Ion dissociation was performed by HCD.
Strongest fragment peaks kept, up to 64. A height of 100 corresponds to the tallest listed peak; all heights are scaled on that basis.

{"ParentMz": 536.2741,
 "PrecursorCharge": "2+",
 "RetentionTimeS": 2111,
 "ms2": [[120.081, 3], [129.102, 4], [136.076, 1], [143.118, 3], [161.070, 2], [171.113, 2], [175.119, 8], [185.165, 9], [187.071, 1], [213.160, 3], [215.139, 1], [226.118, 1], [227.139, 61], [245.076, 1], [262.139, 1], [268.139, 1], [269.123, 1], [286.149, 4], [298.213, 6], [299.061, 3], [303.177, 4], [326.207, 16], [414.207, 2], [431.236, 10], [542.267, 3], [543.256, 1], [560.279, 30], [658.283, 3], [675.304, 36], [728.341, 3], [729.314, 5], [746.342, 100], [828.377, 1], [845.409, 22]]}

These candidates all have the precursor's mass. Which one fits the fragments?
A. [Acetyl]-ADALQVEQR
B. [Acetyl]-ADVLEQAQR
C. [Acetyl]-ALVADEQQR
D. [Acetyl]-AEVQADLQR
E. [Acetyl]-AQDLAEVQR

Option C, [Acetyl]-ALVADEQQR. Per candidate, the matched b and y ions number 2 for A, 2 for B, 9 for C, 2 for D and 2 for E.

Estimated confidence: almost certain, 99%
Ions assigned:
143.118: internal VA-CO
171.113: internal VA
175.119: y1
185.165: internal LV-CO
187.071: internal AD
213.160: internal LV
227.139: b2
245.076: internal DE
286.149: y2-NH3
298.213: a3
303.177: y2
326.207: b3
414.207: y3-NH3
431.236: y3
542.267: y4-H2O
543.256: y4-NH3
560.279: y4
658.283: y5-NH3
675.304: y5
729.314: y6-NH3
746.342: y6
828.377: y7-NH3
845.409: y7